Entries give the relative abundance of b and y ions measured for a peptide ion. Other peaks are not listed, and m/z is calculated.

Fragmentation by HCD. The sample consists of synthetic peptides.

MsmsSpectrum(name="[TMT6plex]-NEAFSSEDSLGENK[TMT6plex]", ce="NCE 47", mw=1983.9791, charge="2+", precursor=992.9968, mz_array=np.array([344.2131,376.2757,473.2557,490.3187,544.2928,619.3613,676.3827,691.3613,778.3933,789.4668,865.4253,876.4988,994.4679,1109.4949,1196.5269]), intensity_array=np.array([759,220,999,140,500,30,70,150,70,20,20,20,20,50,10]), assignment=["b1","y1","b2","y2","b3","y3","y4","b4","b5","y5","b6","y6","b7","b8","b9"])

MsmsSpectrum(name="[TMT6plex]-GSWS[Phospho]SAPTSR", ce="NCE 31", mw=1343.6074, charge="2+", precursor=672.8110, mz_array=np.array([175.1190,262.1510,287.1917,374.2237,460.2514,531.2885,560.3030,618.3206]), intensity_array=np.array([999,170,290,370,809,190,270,619]), assignment=["y1","y2","b1","b2","y4","y5","b3","y6"])

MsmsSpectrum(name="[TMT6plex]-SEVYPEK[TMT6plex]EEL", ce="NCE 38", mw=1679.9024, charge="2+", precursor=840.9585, mz_array=np.array([317.2022,446.2448,545.3132,646.3685,708.3766,710.8898,747.4450,775.4111,805.4293,876.4876,934.4719,973.5403,1136.6036,1235.6721,1364.7147]), intensity_array=np.array([260,999,879,150,769,260,290,220,30,80,110,789,270,100,70]), assignment=["b1","b2","b3","b7^2+","b4","b8^2+","y4","b9^2+","b5","y5","b6","y6","y7","y8","y9"])